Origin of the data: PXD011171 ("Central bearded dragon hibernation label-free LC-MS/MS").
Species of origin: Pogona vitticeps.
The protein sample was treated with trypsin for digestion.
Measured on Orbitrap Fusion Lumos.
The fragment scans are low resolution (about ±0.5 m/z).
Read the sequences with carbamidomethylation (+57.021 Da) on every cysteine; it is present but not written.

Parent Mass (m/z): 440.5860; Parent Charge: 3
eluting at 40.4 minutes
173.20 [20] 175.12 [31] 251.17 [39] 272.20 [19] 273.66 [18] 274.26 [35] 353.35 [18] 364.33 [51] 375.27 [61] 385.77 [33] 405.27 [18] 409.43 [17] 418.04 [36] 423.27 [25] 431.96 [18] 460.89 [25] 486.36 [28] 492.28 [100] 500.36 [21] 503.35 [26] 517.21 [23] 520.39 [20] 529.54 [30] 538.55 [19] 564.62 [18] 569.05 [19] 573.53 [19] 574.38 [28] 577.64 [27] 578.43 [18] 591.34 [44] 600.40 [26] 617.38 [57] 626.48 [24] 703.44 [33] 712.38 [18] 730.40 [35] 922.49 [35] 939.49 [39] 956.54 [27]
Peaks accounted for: y1 +R 175.12; y2 +V 274.26; y3 +T 375.27; y4 +Q 503.35; y5 +N 617.38; y8 +PLE 956.54; b3 +ILH 364.33; b5 +PL 574.38; b6 +E 703.44; b7^2+ +N 409.43; b10^2+ +QTV 573.53; y4-NH3 486.36; y9-H2O^2+ 538.55
Peptide: ILHPLENQTVR
Reliability: 0.99
PTMs: none | Share of listed intensity explained: 36% | Bond coverage: 7 of 10 | Protein match: Myosin-binding protein C, slow-type isoform X1 (MYBPC1, A0A6J0U5T7) | Residues: 485-495 | Taxon: Pogona vitticeps | Order taken from the database: I1-H3, P4-L5